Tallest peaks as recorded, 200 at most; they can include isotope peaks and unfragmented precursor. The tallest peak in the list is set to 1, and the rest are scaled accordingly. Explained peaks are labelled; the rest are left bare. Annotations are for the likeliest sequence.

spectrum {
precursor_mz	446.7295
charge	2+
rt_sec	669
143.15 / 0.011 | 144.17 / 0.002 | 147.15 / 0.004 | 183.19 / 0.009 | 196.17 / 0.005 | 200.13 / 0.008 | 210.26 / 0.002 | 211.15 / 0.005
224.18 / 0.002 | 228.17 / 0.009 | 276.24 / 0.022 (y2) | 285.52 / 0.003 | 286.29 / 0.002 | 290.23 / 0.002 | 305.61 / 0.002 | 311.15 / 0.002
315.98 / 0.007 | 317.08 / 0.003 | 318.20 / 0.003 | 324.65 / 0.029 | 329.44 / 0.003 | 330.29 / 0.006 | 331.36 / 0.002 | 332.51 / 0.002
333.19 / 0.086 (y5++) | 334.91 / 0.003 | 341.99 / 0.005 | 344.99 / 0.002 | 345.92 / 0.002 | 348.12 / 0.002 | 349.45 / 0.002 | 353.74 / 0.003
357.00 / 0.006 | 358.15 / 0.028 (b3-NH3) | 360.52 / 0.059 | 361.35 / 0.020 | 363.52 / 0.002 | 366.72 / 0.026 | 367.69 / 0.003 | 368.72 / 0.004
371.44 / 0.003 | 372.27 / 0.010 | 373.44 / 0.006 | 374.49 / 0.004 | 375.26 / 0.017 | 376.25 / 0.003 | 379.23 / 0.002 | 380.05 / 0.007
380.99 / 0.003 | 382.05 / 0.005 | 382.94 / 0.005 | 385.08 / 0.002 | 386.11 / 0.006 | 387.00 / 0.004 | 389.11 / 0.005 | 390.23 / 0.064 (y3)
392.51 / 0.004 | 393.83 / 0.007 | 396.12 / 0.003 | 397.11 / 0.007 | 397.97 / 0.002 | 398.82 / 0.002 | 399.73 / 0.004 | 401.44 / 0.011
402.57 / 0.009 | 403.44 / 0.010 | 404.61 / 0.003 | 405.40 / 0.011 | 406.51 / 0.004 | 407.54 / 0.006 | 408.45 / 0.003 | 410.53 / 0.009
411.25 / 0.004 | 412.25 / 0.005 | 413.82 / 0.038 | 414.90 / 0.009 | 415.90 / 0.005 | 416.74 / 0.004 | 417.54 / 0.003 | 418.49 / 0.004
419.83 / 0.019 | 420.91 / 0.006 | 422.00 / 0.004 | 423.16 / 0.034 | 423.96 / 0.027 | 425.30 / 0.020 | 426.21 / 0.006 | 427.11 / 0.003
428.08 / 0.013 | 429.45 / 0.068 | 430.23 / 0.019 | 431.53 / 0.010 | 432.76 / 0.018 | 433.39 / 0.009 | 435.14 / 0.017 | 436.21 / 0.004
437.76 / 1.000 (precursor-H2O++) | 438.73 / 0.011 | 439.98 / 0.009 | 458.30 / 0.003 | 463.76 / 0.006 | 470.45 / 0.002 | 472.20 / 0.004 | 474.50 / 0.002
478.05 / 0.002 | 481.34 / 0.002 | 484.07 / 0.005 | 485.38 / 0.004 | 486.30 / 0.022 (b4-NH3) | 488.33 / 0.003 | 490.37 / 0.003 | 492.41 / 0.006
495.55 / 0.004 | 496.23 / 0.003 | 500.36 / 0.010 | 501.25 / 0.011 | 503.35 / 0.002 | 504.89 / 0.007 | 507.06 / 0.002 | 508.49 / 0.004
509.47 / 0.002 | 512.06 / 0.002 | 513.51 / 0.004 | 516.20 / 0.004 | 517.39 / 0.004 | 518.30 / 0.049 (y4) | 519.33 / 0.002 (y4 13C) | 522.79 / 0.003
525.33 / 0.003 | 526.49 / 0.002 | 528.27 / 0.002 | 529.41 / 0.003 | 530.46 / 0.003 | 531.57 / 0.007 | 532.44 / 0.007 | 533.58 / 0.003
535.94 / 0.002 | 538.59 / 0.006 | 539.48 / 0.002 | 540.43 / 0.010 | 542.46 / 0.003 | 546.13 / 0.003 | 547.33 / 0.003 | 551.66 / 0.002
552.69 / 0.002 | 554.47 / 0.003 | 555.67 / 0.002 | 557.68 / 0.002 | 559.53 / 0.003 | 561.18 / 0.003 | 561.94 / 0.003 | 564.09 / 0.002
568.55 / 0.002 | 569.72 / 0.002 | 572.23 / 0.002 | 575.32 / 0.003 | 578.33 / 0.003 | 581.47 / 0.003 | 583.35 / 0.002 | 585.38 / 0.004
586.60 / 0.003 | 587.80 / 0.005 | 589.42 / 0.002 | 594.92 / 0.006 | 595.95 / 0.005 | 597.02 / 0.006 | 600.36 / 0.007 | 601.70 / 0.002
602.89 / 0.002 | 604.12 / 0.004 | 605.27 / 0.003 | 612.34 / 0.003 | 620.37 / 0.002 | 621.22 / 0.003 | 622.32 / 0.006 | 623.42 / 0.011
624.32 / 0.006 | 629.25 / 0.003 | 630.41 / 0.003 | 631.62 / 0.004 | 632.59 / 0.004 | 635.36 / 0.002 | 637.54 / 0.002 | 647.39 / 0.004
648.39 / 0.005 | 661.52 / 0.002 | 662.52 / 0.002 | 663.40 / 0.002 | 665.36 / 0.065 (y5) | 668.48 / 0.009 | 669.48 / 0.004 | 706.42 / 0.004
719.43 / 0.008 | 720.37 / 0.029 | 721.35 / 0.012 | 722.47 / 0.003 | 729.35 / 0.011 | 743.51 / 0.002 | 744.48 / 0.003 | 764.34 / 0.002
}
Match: QVFQNEK (probable)
Share of listed intensity explained: 52%
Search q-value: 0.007
Protein: ATP synthase subunit delta (atpH, P37811)
Residues: 36-42
Measured neutral mass: 891.444 Da
Stretches of unproven order: Q1-V2, E6-K7

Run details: Sample from Bacillus subtilis subsp. subtilis str. 168. Experimental condition: strain: 168 trp+; material: cells (intracellular proteins); extract: Lys-C digest; method: LTQ Orbitrap Elite, CID. Tandem mass spectra were obtained by CID. Expect fragment mass errors of up to 0.5 m/z.